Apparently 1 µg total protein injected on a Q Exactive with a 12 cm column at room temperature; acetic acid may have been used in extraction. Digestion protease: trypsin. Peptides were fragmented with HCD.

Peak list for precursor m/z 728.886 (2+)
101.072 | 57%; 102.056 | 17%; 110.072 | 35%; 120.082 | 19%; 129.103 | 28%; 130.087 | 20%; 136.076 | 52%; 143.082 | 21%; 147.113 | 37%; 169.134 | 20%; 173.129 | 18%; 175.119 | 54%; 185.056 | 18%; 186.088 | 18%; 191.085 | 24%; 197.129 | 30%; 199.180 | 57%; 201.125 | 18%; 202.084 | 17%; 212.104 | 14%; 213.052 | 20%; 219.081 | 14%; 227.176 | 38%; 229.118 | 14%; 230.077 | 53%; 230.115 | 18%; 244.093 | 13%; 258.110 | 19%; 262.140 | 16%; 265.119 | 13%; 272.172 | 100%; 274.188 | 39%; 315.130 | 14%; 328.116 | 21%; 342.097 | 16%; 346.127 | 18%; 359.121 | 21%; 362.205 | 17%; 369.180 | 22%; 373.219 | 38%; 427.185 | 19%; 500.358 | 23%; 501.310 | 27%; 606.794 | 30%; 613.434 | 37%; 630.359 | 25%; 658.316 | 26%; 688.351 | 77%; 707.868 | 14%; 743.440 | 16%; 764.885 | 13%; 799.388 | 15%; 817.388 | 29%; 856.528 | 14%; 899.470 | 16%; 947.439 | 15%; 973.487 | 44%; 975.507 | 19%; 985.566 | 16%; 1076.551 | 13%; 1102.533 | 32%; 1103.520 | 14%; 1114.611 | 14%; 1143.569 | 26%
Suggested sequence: LLQEGVEPSELDK (confidence 0.90)
Intensity explained: 31% | Bonds covered: 7 of 12 | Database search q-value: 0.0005 | Stretches of unproven order: G5-V6, P8-L11
Explained peaks: 101.072 -> imm. Q, 102.056 -> imm. E, 129.103 -> y1-H2O, 130.087 -> y1-NH3, 147.113 -> y1, 199.180 -> a2, 227.176 -> b2, 262.140 -> y2, 315.130 -> int. QEG, 606.794 -> y11-H2O²⁺, 688.351 -> y6, 799.388 -> y7-H2O, 817.388 -> y7, 973.487 -> y9, 1102.533 -> y10